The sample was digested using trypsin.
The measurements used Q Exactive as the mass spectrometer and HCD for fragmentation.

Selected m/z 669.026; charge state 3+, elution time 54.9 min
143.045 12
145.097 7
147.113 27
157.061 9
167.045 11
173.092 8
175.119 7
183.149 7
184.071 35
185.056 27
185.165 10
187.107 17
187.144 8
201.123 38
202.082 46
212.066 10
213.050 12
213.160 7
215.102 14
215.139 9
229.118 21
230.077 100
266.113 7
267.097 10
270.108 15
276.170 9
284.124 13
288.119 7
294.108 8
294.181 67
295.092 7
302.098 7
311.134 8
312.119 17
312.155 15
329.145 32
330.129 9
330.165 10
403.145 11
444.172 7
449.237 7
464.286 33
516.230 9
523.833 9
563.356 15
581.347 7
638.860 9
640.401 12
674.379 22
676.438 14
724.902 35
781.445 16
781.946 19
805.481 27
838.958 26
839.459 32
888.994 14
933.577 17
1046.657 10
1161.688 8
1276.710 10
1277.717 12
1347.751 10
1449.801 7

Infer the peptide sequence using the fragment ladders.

The 3+ precursor ion, m/z 669.026, has neutral mass 2004.056 Da.

y series, C-terminal end first, starting from the mass of water plus a proton (19.018):
y1 147.113: +128.095 = K
y2 294.181: +147.068 = F
y4 464.286: +170.105 = a gap consistent with A + V, or G + L/I
y5 563.356: +99.070 = V
y6 676.438: +113.082 = L/I
y7 805.481: +129.043 = E
y8 933.577: +128.096 = K
y9 1046.657: +113.080 = L/I
y10 1161.688: +115.031 = D
y11 1276.710: +115.022 = D
y12 1347.751: +71.041 = A
How far from the last y ion to MH+? 657.31 = a gap, not read here

The b ladder begins at 1.007 (a proton) and is read from the N-terminus:
b2 230.077: +229.070 = a gap consistent with D + N
b3 329.145: +99.068 = V
b4 444.172: +115.027 = D

From b 444.172, y 1347.751 and the neutral mass: 214.15 = a gap consistent with L/I + T

Reading, N- to C-terminus: <229.070>VD<214.15>ADDLKELV<170.105>FK (unresolved stretches are given as masses). L stands for leucine or isoleucine, which have the same mass.

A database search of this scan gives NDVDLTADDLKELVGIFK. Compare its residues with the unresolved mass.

229.070 = ND (calculated 229.070)
214.15 = LT (calculated 214.132)
170.105 = GI (calculated 170.106)
Total: 2004.042 Da calculated, 2004.056 Da from the precursor.

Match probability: 99%
Ions assigned: 230.08 [b2] | 294.18 [y2] | 202.08 [a2] | 201.12 [int DL-CO] | 724.90 [y13^2+] | 464.29 [y4] | 839.46 [y15^2+ isotope] | 329.15 [b3] | 147.11 [y1] | 805.48 [y7] | 838.96 [y15^2+] | 674.38 [y12^2+] | 229.12 [int DL] | 781.95 [y14^2+ isotope] | 933.58 [y8] | 312.12 [b3-NH3] | 187.11 [int DV-CO] | 781.45 [y14^2+] | 563.36 [y5] | 270.11 [int TAD-H2O] | 312.16 [int DLT-H2O] | 676.44 [y6] | 215.10 [int DV] | 213.05 [b2-NH3] | 1277.72 [y11 isotope] | 403.15 [int TADD] | 330.17 [int DLT] | 212.07 [b2-H2O] | 1347.75 [y12] | 1276.71 [y11] | 1046.66 [y9] | 185.17 [int LV-CO] | 330.13 [int DVD] | 276.17 [y2-H2O] | 523.83 [y9^2+] | 215.14 [int LT] | 638.86 [y11^2+] | 311.13 [b3-H2O] | 1161.69 [y10] | 173.09 [int TA] | 187.14 [int LT-CO] | 302.10 [int ADD] | 581.35 [y10^2+] | 145.10 [int TA-CO] | 213.16 [int LV] | 288.12 [int TAD] | 444.17 [b4]